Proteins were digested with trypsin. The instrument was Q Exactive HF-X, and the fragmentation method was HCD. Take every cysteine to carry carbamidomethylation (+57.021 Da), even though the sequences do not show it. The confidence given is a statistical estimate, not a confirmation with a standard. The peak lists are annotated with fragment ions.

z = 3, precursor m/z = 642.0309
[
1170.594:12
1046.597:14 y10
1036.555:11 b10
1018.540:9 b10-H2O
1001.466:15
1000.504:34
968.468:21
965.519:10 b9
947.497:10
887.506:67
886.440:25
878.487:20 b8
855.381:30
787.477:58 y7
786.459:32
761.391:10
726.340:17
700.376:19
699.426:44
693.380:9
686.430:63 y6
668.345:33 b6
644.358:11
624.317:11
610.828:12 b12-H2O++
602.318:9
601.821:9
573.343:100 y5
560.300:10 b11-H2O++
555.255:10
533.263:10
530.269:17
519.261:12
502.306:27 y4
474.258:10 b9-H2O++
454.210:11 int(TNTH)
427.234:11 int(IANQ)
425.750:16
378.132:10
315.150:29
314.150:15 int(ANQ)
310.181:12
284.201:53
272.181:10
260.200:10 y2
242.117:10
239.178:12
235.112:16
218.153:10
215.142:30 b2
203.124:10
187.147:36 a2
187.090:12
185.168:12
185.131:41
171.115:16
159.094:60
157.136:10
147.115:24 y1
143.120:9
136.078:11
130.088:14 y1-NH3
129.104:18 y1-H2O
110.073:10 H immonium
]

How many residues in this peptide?
The peptide is 18 residues long.

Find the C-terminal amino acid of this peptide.
Lysine (K).

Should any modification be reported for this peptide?
No, none to report.

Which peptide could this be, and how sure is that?
LTNTHTPISATTIANQLK
Probability correct: 99%

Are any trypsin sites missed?
Missed cleavages: none.

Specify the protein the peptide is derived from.
Transcription repressor NadR (CKN69_07945, A0A2R7ZZI5, Carnobacterium divergens), residues 14 to 31.

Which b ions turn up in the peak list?
b2, b6, b8, b9 and b10.

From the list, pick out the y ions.
y1, y2, y4, y5, y6, y7 and y10.